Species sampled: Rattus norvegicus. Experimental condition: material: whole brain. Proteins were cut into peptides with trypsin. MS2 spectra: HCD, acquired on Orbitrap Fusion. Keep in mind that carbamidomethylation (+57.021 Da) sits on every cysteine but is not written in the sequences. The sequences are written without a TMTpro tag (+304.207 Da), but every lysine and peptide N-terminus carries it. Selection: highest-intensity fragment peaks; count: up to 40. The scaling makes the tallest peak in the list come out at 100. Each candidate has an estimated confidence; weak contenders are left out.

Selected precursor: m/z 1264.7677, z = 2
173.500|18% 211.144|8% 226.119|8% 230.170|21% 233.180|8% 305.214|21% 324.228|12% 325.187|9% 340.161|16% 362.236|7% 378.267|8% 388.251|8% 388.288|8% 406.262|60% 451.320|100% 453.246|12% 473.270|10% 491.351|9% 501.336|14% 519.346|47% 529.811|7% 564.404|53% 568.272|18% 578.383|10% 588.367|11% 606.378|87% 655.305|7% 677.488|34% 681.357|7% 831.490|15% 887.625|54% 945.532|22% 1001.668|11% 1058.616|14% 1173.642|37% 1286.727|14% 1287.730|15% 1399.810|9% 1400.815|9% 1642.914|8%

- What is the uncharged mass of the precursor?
  It is 2527.521 Da, since (m/z − 1.00728) × 2 gives that value.

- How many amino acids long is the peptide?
  Residues: 17.

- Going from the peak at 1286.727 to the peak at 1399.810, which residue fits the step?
  It works out to 113.083, which fits leucine or isoleucine (L/I) (residue mass 113.084).

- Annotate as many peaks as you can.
  - 451.320: y1 +K
- 564.404: y2 +I
- 677.488: y3 +L
- 887.625: y5 +PL
- 1001.668: y6 +N
- 406.262: b1 +T
- 519.346: b2 +I
- 606.378: b3 +S
- 831.490: b5 +PQ
- 945.532: b6 +N
- 1058.616: b7 +I
- 1173.642: b8 +D
- 1286.727: b9 +I
- 1399.810: b10 +L
- 501.336: b2-H2O
- 588.367: b3-H2O
- 378.267: a1
- 491.351: a2
- 578.383: a3
- 211.144: internal PL
- 226.119: internal PQ
- 324.228: internal PLL
- 325.187: internal NPL
- 340.161: internal PQN
- 453.246: internal PQNI
- 568.272: internal PQNID
- 681.357: internal PQNIDI
- 305.214: intact tag
- 1287.730: b9 isotope
- 1400.815: b10 isotope

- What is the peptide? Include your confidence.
  TISPQNIDILQNPLLIK (firm)

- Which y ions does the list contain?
  y1, y2, y3, y5 and y6.

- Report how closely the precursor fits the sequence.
  m/z (calc) = 1264.7690; error = -1.0 ppm.

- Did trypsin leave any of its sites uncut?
  The peptide contains none.

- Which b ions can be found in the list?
  b1, b2, b3, b5, b6, b7, b8, b9 and b10.